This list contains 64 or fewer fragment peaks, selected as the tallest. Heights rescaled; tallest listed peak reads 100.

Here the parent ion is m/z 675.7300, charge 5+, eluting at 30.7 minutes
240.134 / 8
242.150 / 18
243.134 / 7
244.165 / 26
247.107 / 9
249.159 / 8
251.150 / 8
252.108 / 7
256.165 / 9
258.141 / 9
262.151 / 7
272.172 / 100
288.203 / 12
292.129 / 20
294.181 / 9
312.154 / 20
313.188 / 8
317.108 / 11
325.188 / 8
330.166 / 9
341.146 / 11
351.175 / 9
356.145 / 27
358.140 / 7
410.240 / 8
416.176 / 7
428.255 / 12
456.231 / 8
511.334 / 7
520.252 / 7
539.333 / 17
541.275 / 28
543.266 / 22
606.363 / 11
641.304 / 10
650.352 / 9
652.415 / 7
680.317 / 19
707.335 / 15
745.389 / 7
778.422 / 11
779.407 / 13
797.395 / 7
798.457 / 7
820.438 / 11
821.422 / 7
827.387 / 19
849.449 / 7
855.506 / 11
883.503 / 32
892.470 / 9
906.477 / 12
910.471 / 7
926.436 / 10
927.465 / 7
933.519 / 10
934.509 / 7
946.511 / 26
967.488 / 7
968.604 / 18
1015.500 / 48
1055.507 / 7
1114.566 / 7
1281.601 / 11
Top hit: ARPTILSSGLPEEPDQN(deam)LSSPEEVFHSGHSR - weak, 50% or ARPTILSSGLPEEPDQ(deam)NLSSPEEVFHSGHSR - very weak, 30% or ARPTILSSGLPEEPDQNLSSPEEVFHSGHSR picked at isotope +1 - very weak, 10%
Protein match: Early estrogen-induced gene 1 protein (EEIG1, Q5T9C2) | Neutral mass: 3373.614 Da
Assignments for the leading candidate:
262.15 y2
456.23 y4
511.33 a5
539.33 b5
543.27 y5
641.30 y11++
652.42 b6
680.32 y6
827.39 y7
855.51 a9
883.50 b9
1055.51 y9
1281.60 y11

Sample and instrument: Sample organism: Homo sapiens. The study asks whether protein cargo in exosomes stays ubiquitylated, by profiling the proteome and ubiquitylation sites of human urinary exosomes. Exosome proteins were fractionated and analysed as a total proteome. Ubiquitin-remnant peptides were enriched by immunoprecipitation to map ubiquitylation sites and linkage types. Sample conditions: material: urinary exosomes. Cleavage enzyme: trypsin. Fragmentation method: HCD.